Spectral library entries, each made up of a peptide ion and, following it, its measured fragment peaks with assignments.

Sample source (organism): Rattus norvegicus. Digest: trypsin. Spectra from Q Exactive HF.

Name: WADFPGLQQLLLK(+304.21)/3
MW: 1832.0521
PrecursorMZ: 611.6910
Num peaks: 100
110.071 25
120.081 145 immonium F
136.076 74
143.118 30
146.093 27
155.082 55
158.097 34
159.092 180 immonium W
166.086 32
170.060 37
171.113 74
185.165 52
197.128 31
199.071 41
199.181 54
204.080 35
213.160 36
214.155 31
216.098 19
217.082 19
227.175 21
230.129 48 a2
230.170 76
232.075 51
233.180 22
239.114 35
240.098 44
240.171 19
241.097 22
242.150 58
257.123 145
268.166 64 int(PGL)
270.181 31
285.192 29
305.215 79 whole tag
318.688 23
323.225 36
338.114 28
348.257 34
353.182 36
356.125 71
360.134 54
363.167 32
370.209 34 int(LQQ)
373.151 139 b3
388.289 37
396.224 152 int(PGLQ)
413.251 49
418.298 20
440.283 45
451.320 843 y1
468.278 89
475.198 23
481.219 23
492.224 70 a4
503.192 23
507.255 37
520.219 59 b4
524.283 164 int(PGLQQ)
563.401 19
564.404 812 y2
567.346 134
588.281 22
594.303 32
596.335 19
609.372 22
622.301 26
636.367 158
640.310 22
654.379 61
657.266 38
671.354 21
674.294 167 b6
675.357 31
677.489 420 y3
722.362 20
738.414 35
755.427 36
759.383 34 a7
765.409 182
768.363 41
783.421 999
787.378 154 b7
790.572 116 y4
804.403 24
854.497 47
864.479 49
882.490 901
896.421 49
899.625 34
901.604 29 y5-NH3
915.437 116 b8
918.630 25 y5
963.550 26
981.558 427
1015.499 19 a9
1026.471 38 b9-NH3
1043.496 165 b9
1156.583 29 b10
1290.740 25
Match probability: 0.99

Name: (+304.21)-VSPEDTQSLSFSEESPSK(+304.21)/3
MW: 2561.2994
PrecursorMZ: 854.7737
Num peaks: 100
120.081 114 immonium F
157.097 22 int(SP-CO)
171.076 17
173.128 22 int(SL-CO)
185.092 17 int(SP)
189.087 37 int(DT-CO)
198.087 44 int(QS-H2O)
199.071 52 int(DT-H2O)
201.123 27 int(SL)
207.113 40 int(SF-CO)
216.098 19 int(QS)
217.082 81 int(DT)
217.096 15 int(SF-H2O)
230.113 37 int(TQ)
230.170 35
233.180 14
235.108 34 int(SF)
241.082 13 int(EE-H2O)
259.092 25 int(EE)
270.145 36 int(SLS-H2O)
288.155 19 int(SLS)
299.135 31
304.129 28 int(SFS-H2O)
305.214 35 whole tag
322.139 20 int(SFS)
323.225 12
327.129 15
328.114 34 int(EDT-H2O)
342.129 51 int(PED)
346.124 52 int(EDT)
346.140 20
376.288 22 a1
388.288 24
398.203 13
404.283 160 b1
414.161 16
415.143 14
425.166 16
433.155 12 int(SEES)
433.173 14
451.320 150 y1
466.754 30
473.304 24 b2-H2O
491.315 284 b2
493.192 14 int(FSEE)
538.352 152 y2
562.214 14
570.357 14 b3-H2O
571.235 19 int(PEDTQ)
580.224 18
617.393 21 y3-H2O
634.402 27
635.405 999 y3
640.257 22
658.267 15 int(PEDTQS)
689.416 17 a4
704.426 27 y4-H2O
717.410 249 b4
722.437 440 y4
814.425 22 b5-H2O
832.436 447 b5
834.466 14
851.479 175 y5
887.479 19
905.488 33 a6
915.474 171 b6-H2O
933.484 383 b6
950.511 30
962.511 29 y6-H2O
980.522 93 y6
1033.548 30 a7
1043.533 121 b7-H2O
1049.544 33 y7-H2O
1061.543 250 b7
1067.554 167 y7
1095.530 12
1102.564 12
1112.551 110
1120.580 26 a8
1130.564 535 b8-H2O
1148.575 369 b8
1196.611 16 y8-H2O
1198.631 13
1214.624 57 y8
1215.654 22
1225.628 21
1233.665 33 a9
1243.648 124 b9-H2O
1261.660 116 b9
1283.643 21 y9-H2O
1295.644 21
1301.654 78 y9
1312.667 66
1330.681 143 b10-H2O
1348.691 116 b10
1449.755 15
1477.749 30 b11-H2O
1495.759 15 b11
1582.793 13 b12
1708.917 23
Match probability: 0.99

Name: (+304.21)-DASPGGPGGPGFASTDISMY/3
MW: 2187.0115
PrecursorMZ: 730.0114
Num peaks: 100
110.071 364
115.087 62
120.081 667 immonium F
136.076 599 immonium Y
143.082 199
155.082 213
159.092 404
165.055 118
171.076 77
173.092 63
175.119 146
182.081 280 y1
183.113 64
183.149 97
191.085 204
201.123 135
212.103 197 int(PGG)
213.087 123
217.082 62
219.080 116
226.119 65
230.113 65
230.170 160
244.166 239
274.155 126
298.138 71
302.150 105 int(PGF)
304.114 62 int(STD)
305.215 192 whole tag
313.122 125 y2
323.225 305
327.165 68
329.161 72
348.256 121
366.177 130 int(PGGPG)
373.187 110 int(PGFA)
376.253 73
384.188 75
388.288 103
418.298 104
420.241 194 b1
440.283 153
441.208 68
451.320 579
475.320 116
485.251 69
491.279 200 b2
502.273 214
513.246 97 int(PGGPGF)
522.357 133
548.373 103
550.315 87 a3
550.389 69
560.300 375 b3-H2O
564.405 63
577.792 87
578.311 855 b3
602.420 103
615.360 62
635.350 61
637.386 134
654.342 71
670.378 63
675.436 165
676.294 188
682.337 220
702.376 61
732.385 286 b5
770.510 113
788.520 107
789.407 839 b6
789.520 119
829.401 161
886.463 161 b7
887.390 102 y8
925.471 65 b8-H2O
930.452 61
943.481 413 b8
982.491 146 b9-H2O
1000.503 999 b9
1000.600 141
1097.555 77 b10
1129.501 72
1136.567 120 b11-H2O
1142.559 83
1154.573 70 b11
1214.732 75
1297.753 84
1393.755 91
1459.846 161
1621.861 114
1756.879 179
1765.967 61
1768.896 77
1825.916 177
1922.966 144
1941.004 68
2010.023 91
2071.052 72
2135.053 506
Match probability: 0.99

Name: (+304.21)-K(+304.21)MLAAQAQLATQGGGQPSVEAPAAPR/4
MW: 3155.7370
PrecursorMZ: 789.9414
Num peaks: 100
115.050 12 int(GG)
119.081 11
155.081 11 int(AT-H2O)
157.097 21 int(PS-CO)
167.081 26 int(PS-H2O)
173.092 12 int(AT)
175.119 14 y1
185.092 38 int(PS)
186.087 35 int(QG)
189.098 14
200.103 41 int(AQ)
230.113 36 int(TQ)
230.170 15
240.134 10 int(APA)
243.108 16 int(QGG)
255.145 27 y2-NH3
266.150 24 int(PSV-H2O)
268.165 14
272.172 66 y2
283.103 11
284.160 15 int(PSV)
287.135 13 int(TQG)
299.147 15
300.130 31 int(QGGG)
313.187 11 int(AQL)
317.156 11
343.209 17 y3
410.178 11
411.162 11
413.203 29 int(PSVE)
418.204 12
428.188 16
451.320 10
484.240 24 int(PSVEA)
494.272 16 y5-NH3
511.298 200 y5
529.236 15
582.336 152 y6
711.378 166 y7
723.367 12
737.516 28 b1
810.446 81 y8
846.511 11
868.556 19 b2
897.478 115 y9
976.515 37 y10-H2O
981.640 87 b3
994.531 898 y10
1052.677 241 b4
1104.580 28 y11-H2O
1105.564 18 y11-NH3
1122.591 21 y11
1123.714 263 b5
1140.741 34
1166.689 13
1179.610 34 y12
1223.778 51 a6
1236.633 50 y13
1251.773 481 b6
1276.627 21 y14-NH3
1289.730 13
1293.651 115 y14
1294.817 19 a7
1305.785 10 b7-NH3
1322.810 524 b7
1339.837 118
1404.688 15 y15-NH3
1407.831 12
1421.711 27 y15
1422.874 147 a8
1433.844 30 b8-NH3
1450.868 999 b8
1478.867 12
1519.960 21
1522.760 24 y16
1535.959 36 a9
1546.930 32 b9-NH3
1563.953 459 b9
1617.965 27 b10-NH3
1634.989 297 b10
1700.998 11
1708.041 14 a11
1718.025 106 b11-H2O
1735.045 45
1736.032 80 b11
1753.065 21
1846.084 37 b12-H2O
1864.098 33 b12
1903.103 31 b13-H2O
1921.117 92 b13
1960.126 15 b14-H2O
1978.141 18 b14
2017.147 30 b15-H2O
2034.177 13
2035.162 32 b15
2052.187 24
2145.211 19 b16-H2O
2163.221 28 b16
2998.716 13
3155.850 11
Match probability: 0.99

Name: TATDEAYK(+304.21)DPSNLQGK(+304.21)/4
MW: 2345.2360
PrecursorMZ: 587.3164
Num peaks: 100
110.071 88
136.076 135 immonium Y
145.097 319 a2
157.097 33 int(PS-CO)
167.081 29 int(PS-H2O)
169.061 18
171.076 21
173.092 219 b2
185.092 60 int(PS)
189.087 19 int(TD-CO)
194.648 18
199.071 24 int(TD-H2O)
200.139 38 int(NL-CO)
201.087 20 int(EA)
213.087 26 int(DP)
217.082 95 int(TD)
226.163 64 y1++
228.134 36 int(NL)
230.170 72
233.180 22
242.150 27 int(LQ)
245.077 49 int(DE)
274.140 34 b3
281.124 57 int(PSN-H2O)
282.108 32 int(DPS-H2O)
299.135 103 int(PSN)
300.119 33 int(DPS)
305.214 144 whole tag
316.115 56 int(DEA)
323.225 60
328.114 32 int(TDE-H2O)
346.124 78 int(TDE)
371.156 43 b4-H2O
384.224 23
388.288 177
389.167 36 b4
396.151 25
399.151 35
405.315 24
412.219 98 int(PSNL)
414.162 31 int(DPSN)
417.162 57 int(ATDE)
451.320 188 y1
461.304 39
482.188 18
500.199 48 b5-H2O
507.338 30
508.341 999 y2
518.209 34 b5
523.251 27
527.245 36
538.352 19
548.336 213 int(K(+304.21)D)
553.225 24
571.236 71 b6-H2O
589.246 43 b6
596.372 64 int(YK(+304.21))
618.390 137 y3-H2O
619.373 278 y3-NH3
633.389 25
636.400 370 y3
646.383 26
661.384 84
667.409 49 int(AYK(+304.21))
711.400 293 int(YK(+304.21)D)
714.403 28
732.415 21
734.300 25 b7-H2O
749.486 60 y4
778.443 18
782.436 212 int(AYK(+304.21)D)
796.453 41 int(EAYK(+304.21))
846.456 56
863.529 19 y5
877.475 19
893.470 67
906.523 35
911.479 129
959.547 39
1003.576 65
1009.529 39
1012.525 44
1026.506 101
1030.583 26 y7-NH3
1047.611 47 y7
1080.563 33
1100.627 29
1109.544 35
1122.619 91
1127.553 141
1166.599 31 b8-H2O
1184.613 39 b8
1193.650 20
1281.629 91 b9-H2O
1299.639 106 b9
1465.712 20 b11-H2O
1579.747 25 b12-H2O
2035.106 19
2190.224 44
2345.347 19
Match probability: 0.99